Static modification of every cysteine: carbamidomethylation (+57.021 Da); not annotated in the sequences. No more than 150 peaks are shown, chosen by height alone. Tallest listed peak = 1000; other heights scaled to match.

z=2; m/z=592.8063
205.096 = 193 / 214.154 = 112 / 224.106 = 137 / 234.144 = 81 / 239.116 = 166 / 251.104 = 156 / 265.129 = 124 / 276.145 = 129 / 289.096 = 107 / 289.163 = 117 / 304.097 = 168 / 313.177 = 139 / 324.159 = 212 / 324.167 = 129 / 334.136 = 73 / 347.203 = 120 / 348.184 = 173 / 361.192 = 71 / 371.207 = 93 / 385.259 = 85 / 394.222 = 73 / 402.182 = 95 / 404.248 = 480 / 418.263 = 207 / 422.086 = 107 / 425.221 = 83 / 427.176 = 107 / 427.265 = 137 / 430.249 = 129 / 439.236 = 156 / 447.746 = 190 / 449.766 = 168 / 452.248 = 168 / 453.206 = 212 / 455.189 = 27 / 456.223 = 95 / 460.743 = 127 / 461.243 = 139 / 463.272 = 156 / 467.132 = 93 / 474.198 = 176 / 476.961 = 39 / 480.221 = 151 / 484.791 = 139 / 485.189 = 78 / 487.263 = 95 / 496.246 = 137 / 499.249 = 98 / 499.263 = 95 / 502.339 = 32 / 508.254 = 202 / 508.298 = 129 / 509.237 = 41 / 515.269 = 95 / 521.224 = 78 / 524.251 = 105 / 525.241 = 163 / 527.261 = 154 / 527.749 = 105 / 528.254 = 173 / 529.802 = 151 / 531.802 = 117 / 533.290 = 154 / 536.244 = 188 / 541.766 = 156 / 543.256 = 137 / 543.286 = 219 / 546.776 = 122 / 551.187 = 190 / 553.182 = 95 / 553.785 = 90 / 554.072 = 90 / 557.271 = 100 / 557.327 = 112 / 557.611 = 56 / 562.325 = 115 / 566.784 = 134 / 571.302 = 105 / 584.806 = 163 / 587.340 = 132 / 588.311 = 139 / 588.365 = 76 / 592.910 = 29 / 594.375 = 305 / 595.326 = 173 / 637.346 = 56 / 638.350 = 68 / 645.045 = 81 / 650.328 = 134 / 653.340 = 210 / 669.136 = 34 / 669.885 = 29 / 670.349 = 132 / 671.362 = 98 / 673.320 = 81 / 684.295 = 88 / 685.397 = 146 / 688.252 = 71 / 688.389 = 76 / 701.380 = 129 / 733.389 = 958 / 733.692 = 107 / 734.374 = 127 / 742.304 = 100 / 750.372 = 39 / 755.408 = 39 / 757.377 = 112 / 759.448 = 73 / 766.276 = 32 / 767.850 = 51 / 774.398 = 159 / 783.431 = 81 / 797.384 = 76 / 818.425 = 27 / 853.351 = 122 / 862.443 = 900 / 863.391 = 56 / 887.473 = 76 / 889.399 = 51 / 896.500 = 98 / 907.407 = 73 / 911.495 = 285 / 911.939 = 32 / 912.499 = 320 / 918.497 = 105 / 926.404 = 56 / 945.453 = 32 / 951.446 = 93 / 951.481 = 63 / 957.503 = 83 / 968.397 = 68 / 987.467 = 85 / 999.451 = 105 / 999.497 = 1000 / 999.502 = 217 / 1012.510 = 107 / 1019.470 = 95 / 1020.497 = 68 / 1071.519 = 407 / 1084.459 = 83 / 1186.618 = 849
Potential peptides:
#1 LCQLHEGLSK	0.90
PTMs: only the fixed ones
Calculated mass: 1183.6019 Da
Bond coverage: 7 of 9
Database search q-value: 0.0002
Protein match: Crossover junction endodeoxyribonuclease RuvC (ruvC, Q57BH6)
Species: Brucella abortus
Neutral mass: 1183.598 Da
Order not shown by the fragments: G7-L8, S9-K10
Annotation: [(234.144, "y(2)"), (402.182, "b(3)"), (404.248, "y(4)"), (527.261, "y(9)-H2O²⁺"), (527.749, "y(9)-NH3²⁺"), (533.290, "y(5)"), (670.349, "y(6)"), (783.431, "y(7)"), (911.495, "y(8)"), (912.499, "y(8) iso1"), (1020.497, "b(9)-H2O"), (1071.519, "y(9)")]
Probably co-isolated: SVHEPMSTGLK, 2+, precursor 593.30. Ions: b(3) 324.167, y(4) 418.263, b(4) 453.206, y(7) 733.389, b(9) 926.404

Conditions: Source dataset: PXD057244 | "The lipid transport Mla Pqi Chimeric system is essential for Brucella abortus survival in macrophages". The sample was taken from Brucella abortus. Experimental condition: material: cell lysate; extract: Strep-tag affinity pull-down of MpcA (MagStrep XT beads). For digestion, trypsin was used. Acquired on timsTOF Pro.